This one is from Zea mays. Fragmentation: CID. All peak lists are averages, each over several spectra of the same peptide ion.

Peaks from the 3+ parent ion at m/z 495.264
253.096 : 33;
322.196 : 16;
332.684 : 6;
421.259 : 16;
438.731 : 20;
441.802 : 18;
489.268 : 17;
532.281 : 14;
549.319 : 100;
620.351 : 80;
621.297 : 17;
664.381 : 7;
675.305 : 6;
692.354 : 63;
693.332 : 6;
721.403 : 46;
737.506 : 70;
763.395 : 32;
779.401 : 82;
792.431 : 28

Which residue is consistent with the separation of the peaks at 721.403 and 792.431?
The gap comes to 71.028. The residue that fits is alanine (A), residue mass 71.037.

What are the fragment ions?
322.20 y2, 421.26 y3, 489.27 p-18^3, 532.28 b12^2, 549.32 y4, 620.35 y5, 621.30 b7, 675.31 b8-17, 692.35 b8, 721.40 y6, 763.40 b9, 792.43 y7

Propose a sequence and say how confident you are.
AAVHANGAATAQVFR, very high, 99%

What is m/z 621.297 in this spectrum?
The ion b7 gives the peak at m/z 621.297; it corresponds to the first 7 residues (AAVHANG), charge 1+.

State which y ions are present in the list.
y2, y3, y4, y5, y6 and y7.

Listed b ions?
b7, b8, b9 and b12.